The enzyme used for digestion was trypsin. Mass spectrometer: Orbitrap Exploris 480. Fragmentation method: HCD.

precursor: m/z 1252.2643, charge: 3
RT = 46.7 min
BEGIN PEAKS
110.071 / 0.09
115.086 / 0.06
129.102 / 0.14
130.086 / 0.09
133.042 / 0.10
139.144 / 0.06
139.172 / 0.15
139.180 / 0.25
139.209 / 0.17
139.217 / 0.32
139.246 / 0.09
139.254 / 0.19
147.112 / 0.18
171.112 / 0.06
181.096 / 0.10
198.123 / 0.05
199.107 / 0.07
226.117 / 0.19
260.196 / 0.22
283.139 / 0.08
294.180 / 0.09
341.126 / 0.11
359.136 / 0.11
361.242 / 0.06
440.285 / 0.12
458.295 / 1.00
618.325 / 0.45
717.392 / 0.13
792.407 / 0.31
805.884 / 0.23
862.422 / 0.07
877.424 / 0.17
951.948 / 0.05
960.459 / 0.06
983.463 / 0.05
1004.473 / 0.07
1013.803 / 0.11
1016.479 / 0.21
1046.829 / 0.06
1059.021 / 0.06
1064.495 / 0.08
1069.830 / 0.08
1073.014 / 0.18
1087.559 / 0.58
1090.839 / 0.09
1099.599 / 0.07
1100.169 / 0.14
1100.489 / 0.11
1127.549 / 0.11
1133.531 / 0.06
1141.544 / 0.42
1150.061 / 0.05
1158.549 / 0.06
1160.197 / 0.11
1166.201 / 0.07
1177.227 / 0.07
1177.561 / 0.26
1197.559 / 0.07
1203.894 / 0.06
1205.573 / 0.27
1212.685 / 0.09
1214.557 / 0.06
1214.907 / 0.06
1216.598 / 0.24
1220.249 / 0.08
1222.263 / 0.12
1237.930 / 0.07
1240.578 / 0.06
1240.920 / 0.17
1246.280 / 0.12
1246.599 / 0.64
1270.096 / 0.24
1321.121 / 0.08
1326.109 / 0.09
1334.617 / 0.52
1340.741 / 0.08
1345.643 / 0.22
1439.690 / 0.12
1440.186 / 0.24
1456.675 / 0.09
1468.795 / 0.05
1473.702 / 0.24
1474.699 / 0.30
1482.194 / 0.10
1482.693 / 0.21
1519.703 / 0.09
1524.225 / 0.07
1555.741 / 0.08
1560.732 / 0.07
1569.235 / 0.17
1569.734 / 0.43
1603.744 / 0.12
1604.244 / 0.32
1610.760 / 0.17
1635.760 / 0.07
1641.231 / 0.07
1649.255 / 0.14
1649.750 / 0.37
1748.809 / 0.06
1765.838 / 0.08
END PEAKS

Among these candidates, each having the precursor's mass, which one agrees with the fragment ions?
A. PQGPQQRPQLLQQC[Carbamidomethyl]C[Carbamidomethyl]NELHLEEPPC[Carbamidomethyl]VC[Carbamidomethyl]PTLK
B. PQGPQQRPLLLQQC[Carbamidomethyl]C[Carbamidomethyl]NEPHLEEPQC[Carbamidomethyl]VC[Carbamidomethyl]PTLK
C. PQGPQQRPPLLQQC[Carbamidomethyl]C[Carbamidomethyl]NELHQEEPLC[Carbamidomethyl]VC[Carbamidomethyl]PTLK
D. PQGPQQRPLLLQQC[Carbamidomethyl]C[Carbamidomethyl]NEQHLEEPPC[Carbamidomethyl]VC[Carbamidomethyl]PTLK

It is C, PQGPQQRPPLLQQC[Carbamidomethyl]C[Carbamidomethyl]NELHQEEPLC[Carbamidomethyl]VC[Carbamidomethyl]PTLK. b and y ions matched: 15 for A, 20 for B, 33 for C and 15 for D.

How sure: confident
Ions assigned: 147.112: y1+ +K, 260.196: y2+ +L, 361.242: y3+ +T, 458.295: y4+ +P, 618.325: y5+ +C[Carbamidomethyl], 717.392: y6+ +V, 877.424: y7+ +C[Carbamidomethyl], 1087.559: y9+ +PL, 1216.598: y10+ +E, 1345.643: y11+ +E, 1473.702: y12+ +Q, 1610.760: y13+ +H, 805.884: y13++, 862.422: y14++ +L, 1482.194: y24++, 1177.227: y29+++, 226.117: b2+ +PQ, 283.139: b3+ +G, 792.407: b7+, 1099.599: b10+ +PPL, 1212.685: b11+ +L, 1340.741: b12+ +Q, 1468.795: b13+ +Q, 951.948: b16++ +C[Carbamidomethyl]C[Carbamidomethyl]N, 1016.479: b17++ +E, 1073.014: b18++ +L, 1141.544: b19++ +H, 1205.573: b20++ +Q, 1270.096: b21++ +E, 1334.617: b22++ +E, 1439.690: b24++ +PL, 1519.703: b25++ +C[Carbamidomethyl], 1569.235: b26++ +V, 1649.255: b27++ +C[Carbamidomethyl], 129.102: y1-H2O+, 130.086: y1-NH3+, 440.285: y4-H2O+, 1456.675: y12-NH3+, 1064.495: b18-NH3++, 1326.109: b22-NH3++, 1560.732: b26-NH3++, 198.123: a2+, 1246.599: precursor-NH3+++, 171.112: PT-CO internal, 181.096: PT-H2O internal, 199.107: PT internal, 341.126: C[Carbamidomethyl]PT-H2O internal, 359.136: C[Carbamidomethyl]PT internal, 110.071: imm H, 133.042: imm C(cam), 1177.561: y29+++ 13C, 1440.186: b24++ 13C, 1474.699: y12+ 13C, 1482.693: y24++ 13C, 1569.734: b26++ 13C, 1649.750: b27++ 13C